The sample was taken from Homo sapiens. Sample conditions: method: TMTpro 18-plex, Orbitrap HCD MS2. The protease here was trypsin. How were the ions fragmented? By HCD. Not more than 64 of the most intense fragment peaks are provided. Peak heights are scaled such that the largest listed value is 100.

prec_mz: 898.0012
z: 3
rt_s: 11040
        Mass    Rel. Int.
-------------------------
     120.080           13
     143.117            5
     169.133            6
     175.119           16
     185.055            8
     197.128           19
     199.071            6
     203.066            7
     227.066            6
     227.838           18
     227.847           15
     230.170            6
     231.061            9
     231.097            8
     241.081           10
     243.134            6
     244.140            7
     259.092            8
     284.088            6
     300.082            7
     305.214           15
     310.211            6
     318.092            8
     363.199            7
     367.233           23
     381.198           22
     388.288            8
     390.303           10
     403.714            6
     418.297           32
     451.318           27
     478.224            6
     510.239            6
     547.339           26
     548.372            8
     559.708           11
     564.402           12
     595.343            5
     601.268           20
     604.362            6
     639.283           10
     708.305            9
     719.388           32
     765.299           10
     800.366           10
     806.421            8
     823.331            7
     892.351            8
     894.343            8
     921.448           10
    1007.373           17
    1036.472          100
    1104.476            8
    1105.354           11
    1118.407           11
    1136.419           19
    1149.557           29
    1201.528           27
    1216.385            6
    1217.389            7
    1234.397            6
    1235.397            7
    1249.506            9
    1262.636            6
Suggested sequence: [TMTpro]-LEGDSDDLLEDS[Phospho]DS[Phospho]EEHS[Phospho]R [90%]
PTMs: a TMTpro tag on the N-terminus, phosphorylation on S12, phosphorylation on S14 and phosphorylation on S18
Molecular formula: C92[13C]7H158N25[15N]2O54P3
Calculated monoisotopic mass: 2690.9836 Da
Precursor error: -0.7 ppm
Share of listed intensity explained: 42%
Bonds covered: 10 of 18
Taxon: Homo sapiens
Neutral mass: 2690.982 Da
Order taken from the database: E10-S18
Explained peaks: b7 = 1036.47 | b1 = 418.30 | b4 = 719.39 | b8 = 1149.56 | b2 = 547.34 | y3-H3PO4 = 381.20 | y1 = 175.12 | intact tag = 305.21 | b6 = 921.45 | a1 = 390.30 | y5-H3PO4 = 639.28 | b5 = 806.42 | DSD internal = 318.09 | y2-H3PO4 = 244.14 | DSD-H2O internal = 300.08 | b9 = 1262.64 | y4-H3PO4 = 510.24 | b3 = 604.36